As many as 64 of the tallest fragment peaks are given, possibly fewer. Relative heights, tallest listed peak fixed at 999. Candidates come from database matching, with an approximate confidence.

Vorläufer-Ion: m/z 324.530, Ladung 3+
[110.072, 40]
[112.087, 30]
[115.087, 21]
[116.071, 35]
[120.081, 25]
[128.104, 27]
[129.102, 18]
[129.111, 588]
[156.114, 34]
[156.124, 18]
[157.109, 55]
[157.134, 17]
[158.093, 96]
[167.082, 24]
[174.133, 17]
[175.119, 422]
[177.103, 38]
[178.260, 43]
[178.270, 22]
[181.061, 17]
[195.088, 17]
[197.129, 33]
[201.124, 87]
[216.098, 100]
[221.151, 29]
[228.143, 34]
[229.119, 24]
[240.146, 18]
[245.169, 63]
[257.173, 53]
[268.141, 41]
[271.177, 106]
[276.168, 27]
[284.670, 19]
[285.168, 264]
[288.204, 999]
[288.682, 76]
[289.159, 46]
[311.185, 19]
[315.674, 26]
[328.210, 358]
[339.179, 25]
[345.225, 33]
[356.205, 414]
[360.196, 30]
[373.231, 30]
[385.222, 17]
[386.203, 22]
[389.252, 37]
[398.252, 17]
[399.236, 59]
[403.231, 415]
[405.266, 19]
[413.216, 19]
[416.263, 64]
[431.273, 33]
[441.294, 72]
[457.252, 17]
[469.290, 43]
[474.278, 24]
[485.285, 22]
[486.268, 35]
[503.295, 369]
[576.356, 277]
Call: RQAISQIR 99%
PTMs: none | Chemical formula: C40H74N16O12 | Monoisotopic mass: 970.5672 Da | Share of listed intensity explained: 61% | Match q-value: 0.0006 | Organism: Rhizobium etli | Observed mass: 970.568 Da | Residues the ladder does not order: R1-Q2
Fragment annotation:
R-NH3 immonium 112.087
y1-H2O 157.109
y1-NH3 158.093
y1 175.119
IS internal 201.124
SQ internal 216.098
a2 257.173
b2-NH3 268.141
y2-NH3 271.177
b2 285.168
y2 288.204
a3 328.210
b3-NH3 339.179
b3 356.205
y3-H2O 398.252
b7++ 399.236
y3 416.263
a4 441.294
b4 469.290
y4-H2O 485.285
y4-NH3 486.268
y4 503.295

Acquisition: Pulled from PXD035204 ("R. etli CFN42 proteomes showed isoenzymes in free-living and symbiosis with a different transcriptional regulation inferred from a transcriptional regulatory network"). Origin (species): Rhizobium etli CFN 42. The sample: strain: CFN42; material: free-living cells; setting: free-living culture; time: 6 h growth; medium: minimal medium with ammonium chloride and succinate. The sample was digested using trypsin. MS/MS on LTQ, fragmentation by HCD.